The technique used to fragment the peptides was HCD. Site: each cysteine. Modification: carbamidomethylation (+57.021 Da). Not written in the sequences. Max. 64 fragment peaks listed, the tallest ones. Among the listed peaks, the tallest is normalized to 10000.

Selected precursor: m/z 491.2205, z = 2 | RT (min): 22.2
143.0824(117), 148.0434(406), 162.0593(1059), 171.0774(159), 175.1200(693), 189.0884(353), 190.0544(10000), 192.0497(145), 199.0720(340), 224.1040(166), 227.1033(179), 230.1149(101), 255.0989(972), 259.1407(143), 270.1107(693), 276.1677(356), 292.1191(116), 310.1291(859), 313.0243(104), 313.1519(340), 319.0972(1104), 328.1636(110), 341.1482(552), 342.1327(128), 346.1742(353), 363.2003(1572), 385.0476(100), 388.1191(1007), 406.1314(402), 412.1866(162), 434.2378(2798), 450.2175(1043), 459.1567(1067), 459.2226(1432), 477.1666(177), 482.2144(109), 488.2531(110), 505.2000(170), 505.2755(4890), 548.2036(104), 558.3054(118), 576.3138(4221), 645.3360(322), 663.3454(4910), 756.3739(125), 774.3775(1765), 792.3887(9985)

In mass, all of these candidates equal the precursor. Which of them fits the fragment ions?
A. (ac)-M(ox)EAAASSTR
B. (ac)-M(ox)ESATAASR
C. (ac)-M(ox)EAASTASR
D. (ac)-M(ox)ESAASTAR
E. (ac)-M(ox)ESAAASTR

E; (ac)-M(ox)ESAAASTR. Totals of matched b and y ions: 7 for A, 9 for B, 7 for C, 11 for D and 13 for E.

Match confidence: near certain
Fragment matches: int(AA) (143.08) | a1 (162.06) | int(ST-H2O) (171.08) | y1 (175.12) | int(ST) (189.09) | b1 (190.05) | int(SAA) (230.11) | b2-CH4SO (255.10) | y2-NH3 (259.14) | y2 (276.17) | b2 (319.10) | b3-CH4SO (342.13) | y3-NH3 (346.17) | y3 (363.20) | b3-H2O (388.12) | b3 (406.13) | y4 (434.24) | b4-H2O (459.16) | p-CH4SO 2+ (459.22) | b4 (477.17) | p-H2O 2+ (482.21) | y5-NH3 (488.25) | y5 (505.28) | b5 (548.20) | y6-H2O (558.31) | y6 (576.31) | y7-H2O (645.34) | y7 (663.35) | y8-H2O (774.38) | y8 (792.39)